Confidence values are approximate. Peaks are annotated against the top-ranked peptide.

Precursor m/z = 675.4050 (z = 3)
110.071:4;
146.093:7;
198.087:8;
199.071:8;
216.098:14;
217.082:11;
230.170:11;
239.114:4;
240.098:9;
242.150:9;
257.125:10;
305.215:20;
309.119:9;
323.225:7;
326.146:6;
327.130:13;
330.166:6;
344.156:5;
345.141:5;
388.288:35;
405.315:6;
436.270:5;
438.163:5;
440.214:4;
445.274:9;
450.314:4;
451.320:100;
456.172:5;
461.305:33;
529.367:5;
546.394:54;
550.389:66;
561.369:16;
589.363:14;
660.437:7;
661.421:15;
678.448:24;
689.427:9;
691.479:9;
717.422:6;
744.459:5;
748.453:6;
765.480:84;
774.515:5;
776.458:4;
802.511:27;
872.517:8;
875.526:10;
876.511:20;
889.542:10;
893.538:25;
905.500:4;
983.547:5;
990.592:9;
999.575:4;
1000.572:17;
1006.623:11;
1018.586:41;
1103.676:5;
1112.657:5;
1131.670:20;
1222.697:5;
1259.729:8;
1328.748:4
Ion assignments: 198.087: int QS-18 | 199.071: int SE-18 | 216.098: int QS | 217.082: int SE | 242.150: int LQ | 257.125: int QQ | 305.215: whole tag | 326.146: int QQS-18 | 327.130: int QSE-18 | 330.166: int SEL | 344.156: int QQS | 345.141: int QSE | 436.270: b(5)-18^2 | 445.274: b(5)^2 | 451.320: y(1) | 529.367: b(2)-17 | 546.394: b(2) | 550.389: y(2) | 561.369: int K[+304.2071]Q | 660.437: y(3)-18 | 661.421: y(3)-17 | 678.448: y(3) | 689.427: int K[+304.2071]QQ | 748.453: y(4)-17 | 765.480: y(4) | 774.515: a(4) | 776.458: int K[+304.2071]QQS | 802.511: b(4) | 872.517: b(5)-17 | 875.526: y(5)-18 | 876.511: y(5)-17 | 889.542: b(5) | 893.538: y(5) | 990.592: a(6) | 1000.572: b(6)-18 | 1006.623: y(6) | 1018.586: b(6) | 1103.676: a(7) | 1131.670: b(7) | 1222.697: y(8) | 1259.729: b(8) | 1328.748: b(9)-18
Plausible peptides:
1) LK[+304.2071]QQSELQSQVK[+304.2071]	secure
PTMs: a TMTpro tag on K2 and a TMTpro tag on K12
Chemical formula: C76[13C]14H156N20[15N]4O27
Monoisotopic mass: 2023.1923 Da
Explained intensity: 79%
Bond coverage: 9 of 11
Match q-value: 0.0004
Precursor neutral mass: 2023.193 Da
Order not shown by the fragments: L1-K2

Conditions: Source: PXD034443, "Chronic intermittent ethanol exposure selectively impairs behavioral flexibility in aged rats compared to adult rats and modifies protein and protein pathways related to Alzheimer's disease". Organism(s): Rattus norvegicus. The sample: material: hippocampus; time: young adult (8 weeks old at start); tmt mix: ethanol gavage and water gavage rats; fraction: 3. Peptides were produced with trypsin as the protease. The spectra were recorded on Q Exactive HF.